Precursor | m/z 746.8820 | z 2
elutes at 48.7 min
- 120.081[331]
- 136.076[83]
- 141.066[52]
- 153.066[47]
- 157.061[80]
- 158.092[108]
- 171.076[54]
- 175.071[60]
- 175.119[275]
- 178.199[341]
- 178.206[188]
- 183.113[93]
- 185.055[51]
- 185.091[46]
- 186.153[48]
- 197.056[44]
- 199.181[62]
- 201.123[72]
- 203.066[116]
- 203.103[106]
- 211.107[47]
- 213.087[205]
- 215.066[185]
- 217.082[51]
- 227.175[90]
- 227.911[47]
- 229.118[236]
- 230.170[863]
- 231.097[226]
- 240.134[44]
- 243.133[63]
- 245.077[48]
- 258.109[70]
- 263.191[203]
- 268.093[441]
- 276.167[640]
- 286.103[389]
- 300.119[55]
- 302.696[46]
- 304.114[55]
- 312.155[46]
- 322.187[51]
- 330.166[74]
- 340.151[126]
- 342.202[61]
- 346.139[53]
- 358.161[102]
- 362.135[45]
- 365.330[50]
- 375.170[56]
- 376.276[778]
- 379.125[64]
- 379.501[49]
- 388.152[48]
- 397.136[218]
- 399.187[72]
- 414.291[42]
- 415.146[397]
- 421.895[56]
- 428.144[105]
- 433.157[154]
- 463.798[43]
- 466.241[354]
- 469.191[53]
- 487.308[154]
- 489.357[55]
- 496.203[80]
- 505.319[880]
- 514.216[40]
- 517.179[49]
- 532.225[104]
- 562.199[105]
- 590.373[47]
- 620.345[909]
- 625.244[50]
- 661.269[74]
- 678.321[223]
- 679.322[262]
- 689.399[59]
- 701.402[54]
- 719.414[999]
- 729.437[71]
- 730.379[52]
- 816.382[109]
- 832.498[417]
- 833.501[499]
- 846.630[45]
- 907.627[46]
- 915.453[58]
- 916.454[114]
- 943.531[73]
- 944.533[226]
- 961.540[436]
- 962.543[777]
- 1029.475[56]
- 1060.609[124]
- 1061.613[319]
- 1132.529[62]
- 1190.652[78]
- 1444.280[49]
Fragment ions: y4+ at 719.414 | y3+ at 620.345 | y2+ at 505.319 | tag ion at 230.170 | y1+ at 376.276 | y6+ at 961.540 | y5+ at 832.498 | b4-H2O+ at 415.146 | b3-H2O+ at 286.103 | b4+ at 433.157 | y2-H2O+ at 487.308 | int EVE-H2O at 340.151 | y7+ at 1060.609 | b2+ at 203.066 | b5+ at 532.225 | int EVE at 358.161 | int TEV at 330.166 | b6+ at 661.269 | y6-H2O+ at 943.531 | int VEI at 342.202 | a2+ at 175.071 | b3+ at 304.114 | y4-H2O+ at 701.402 | b2-H2O+ at 185.055 | int TEV-H2O at 312.155 | b5-H2O+ at 514.216
Possible peptides:
1. DSTEVEIVDEK(tmt), near certain
Calculated mass: 1491.7507 Da | Error: -0.9 ppm | Intensity explained: 44% | Backbone bonds with an ion: 9 of 10 | Stretches of unproven order: D1-S2

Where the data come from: The origin of the sample is Mus musculus. Experimental condition: run type: fraction series; material: liver; genotype: Hlcs floxed; time: 24 h fasted; tmt mix: eGFP-injected control and iCre-injected Hlcs liver knockout; fraction: 23. The digest was prepared with trypsin. MS2 spectra: HCD, acquired on Orbitrap Fusion Lumos.